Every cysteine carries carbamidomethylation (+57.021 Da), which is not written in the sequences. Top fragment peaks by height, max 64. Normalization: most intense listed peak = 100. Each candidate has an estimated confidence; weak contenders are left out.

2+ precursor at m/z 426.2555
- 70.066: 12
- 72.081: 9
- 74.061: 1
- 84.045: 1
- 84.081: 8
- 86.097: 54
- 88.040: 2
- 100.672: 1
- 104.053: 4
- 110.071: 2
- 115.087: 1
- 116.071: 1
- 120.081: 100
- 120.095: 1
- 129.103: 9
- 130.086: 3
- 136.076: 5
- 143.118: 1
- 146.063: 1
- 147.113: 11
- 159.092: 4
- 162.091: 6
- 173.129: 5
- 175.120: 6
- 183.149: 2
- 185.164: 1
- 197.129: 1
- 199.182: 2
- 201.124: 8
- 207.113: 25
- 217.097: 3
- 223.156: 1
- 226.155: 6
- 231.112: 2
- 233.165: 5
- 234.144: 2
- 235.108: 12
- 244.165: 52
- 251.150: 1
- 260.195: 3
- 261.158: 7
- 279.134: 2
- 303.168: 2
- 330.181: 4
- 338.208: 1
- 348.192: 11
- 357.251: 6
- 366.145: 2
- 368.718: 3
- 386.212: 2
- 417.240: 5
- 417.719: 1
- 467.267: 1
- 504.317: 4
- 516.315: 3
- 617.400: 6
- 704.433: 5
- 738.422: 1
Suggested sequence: FSLFIPK
Conf.: 99%
Alternatives: n/a
PTMs: none
Error: +1.4 ppm
Share of listed intensity explained: 81%
Bonds covered: 6 of 6
Specificity: one end was not made by the enzyme
Peak annotations: imm. P 70.066, imm. K-NH3 84.081, imm. L/I 86.097, imm. F 120.081, y1-H2O 129.103, y1-NH3 130.086, y1 147.113, int SL-CO 173.129, int SL 201.124, a2 207.113, b2-H2O 217.097, y2-H2O 226.155, int LF-CO 233.165, b2 235.108, y2 244.165, int LF 261.158, b3-H2O 330.181, b3 348.192, y3 357.251, y4 504.317, y5 617.400, y6 704.433

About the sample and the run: The biological material was derived from Psylliodes chrysocephalus. The sample: material: whole body, adult females (pool of 4). Peptides were produced with trypsin as the protease. The peptide ions were fragmented by HCD; the mass spectrometer was Q Exactive.